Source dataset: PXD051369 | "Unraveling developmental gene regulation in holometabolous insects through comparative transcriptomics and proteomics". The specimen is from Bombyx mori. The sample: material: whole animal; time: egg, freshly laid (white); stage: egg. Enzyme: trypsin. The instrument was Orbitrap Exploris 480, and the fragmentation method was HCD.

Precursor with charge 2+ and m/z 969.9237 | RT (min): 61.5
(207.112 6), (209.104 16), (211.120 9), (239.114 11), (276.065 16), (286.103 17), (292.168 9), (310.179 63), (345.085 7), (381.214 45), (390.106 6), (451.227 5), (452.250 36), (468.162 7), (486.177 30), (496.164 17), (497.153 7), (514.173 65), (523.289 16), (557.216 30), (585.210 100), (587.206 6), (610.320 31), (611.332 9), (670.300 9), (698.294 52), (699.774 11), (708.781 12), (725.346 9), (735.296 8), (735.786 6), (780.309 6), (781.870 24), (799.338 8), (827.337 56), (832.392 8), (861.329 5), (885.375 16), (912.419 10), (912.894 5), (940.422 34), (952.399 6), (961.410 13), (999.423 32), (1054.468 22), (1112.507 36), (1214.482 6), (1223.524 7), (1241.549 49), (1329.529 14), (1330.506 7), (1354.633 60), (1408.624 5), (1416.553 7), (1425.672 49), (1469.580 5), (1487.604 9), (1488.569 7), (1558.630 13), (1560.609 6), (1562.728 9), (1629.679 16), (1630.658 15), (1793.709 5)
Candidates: {"DC(+57.02)THALELNC(+57.02)DSAAAYK": "secure, 99%"}
Error: +4.2 ppm
Share of listed intensity explained: 88%
Bond coverage: 14 of 16
Source protein: STI1 domain-containing protein (101742938, A0A8R2AL80)
Organism: Bombyx mori
Matched peaks:
585.210	b5
514.173	b4
310.179	y2
1354.633	y12
827.337	b7
698.294	b6
1241.549	y11
1425.672	y13
381.214	y3
1112.507	y10
452.250	y4
940.422	b8
999.423	y9
610.320	y6
557.216	a5
486.177	a4
781.870	y14²⁺
1054.468	b9
496.164	b4-H2O
276.065	b2
209.104	int. HA
1629.679	b15
523.289	y5
885.375	y8
1329.529	b11
1558.630	b14
961.410	prec-NH3²⁺
708.781	b12²⁺
699.774	b12-H2O²⁺
239.114	int. TH
1562.728	y14
725.346	y7
670.300	a6
211.120	int. TH-CO
1487.604	b13
292.168	y2-H2O
799.338	a7
735.296	b13-H2O²⁺
832.392	y15²⁺
1416.553	b12
390.106	int. NC(+57.02)D
735.786	b13-NH3²⁺
1469.580	b13-H2O